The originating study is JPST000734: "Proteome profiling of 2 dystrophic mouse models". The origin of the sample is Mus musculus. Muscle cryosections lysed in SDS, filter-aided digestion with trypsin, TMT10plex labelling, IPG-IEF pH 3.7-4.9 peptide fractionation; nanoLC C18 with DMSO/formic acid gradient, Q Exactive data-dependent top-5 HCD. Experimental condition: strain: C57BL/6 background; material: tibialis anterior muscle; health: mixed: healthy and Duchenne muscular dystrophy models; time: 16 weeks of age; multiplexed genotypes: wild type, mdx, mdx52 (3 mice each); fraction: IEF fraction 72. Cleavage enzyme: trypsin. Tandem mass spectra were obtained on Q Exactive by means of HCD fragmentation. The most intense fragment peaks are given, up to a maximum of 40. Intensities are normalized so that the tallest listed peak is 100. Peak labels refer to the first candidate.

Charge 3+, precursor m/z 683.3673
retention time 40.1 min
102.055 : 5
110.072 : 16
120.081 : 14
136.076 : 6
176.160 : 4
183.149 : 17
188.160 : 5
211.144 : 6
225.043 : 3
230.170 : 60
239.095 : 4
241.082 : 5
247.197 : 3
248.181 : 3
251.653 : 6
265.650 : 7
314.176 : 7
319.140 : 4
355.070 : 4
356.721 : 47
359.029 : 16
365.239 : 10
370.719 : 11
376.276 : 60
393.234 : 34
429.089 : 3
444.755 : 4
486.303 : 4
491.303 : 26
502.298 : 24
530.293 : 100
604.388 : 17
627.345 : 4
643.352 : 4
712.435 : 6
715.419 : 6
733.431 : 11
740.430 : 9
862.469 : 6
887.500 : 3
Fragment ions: 530.293 = b(2) | 230.170 = intact tag | 376.276 = y(1) | 393.234 = b(1) | 491.303 = y(2) | 502.298 = a(2) | 183.149 = int. PL-CO | 604.388 = y(3) | 110.072 = imm(H) | 120.081 = imm(F) | 733.431 = y(4) | 370.719 = b(4)++ | 365.239 = a(1) | 740.430 = b(4) | 265.650 = b(2)++ | 314.176 = b(3)++ | 715.419 = y(4)-H2O | 712.435 = a(4) | 136.076 = imm(Y) | 862.469 = y(5) | 211.144 = int. PL | 102.055 = imm(E) | 319.140 = int. FGN | 627.345 = b(3) | 887.500 = b(5)
Assignment: (tmt)-YHPLFGNQEELDK(tmt) - high
Modified residues: a TMT 6/10/11-plex tag on the N-terminus and a TMT 6/10/11-plex tag on K13
Error: +1.0 ppm
Precursor neutral mass: 2047.080 Da
Order not fixed by the main ion series: G6-Q8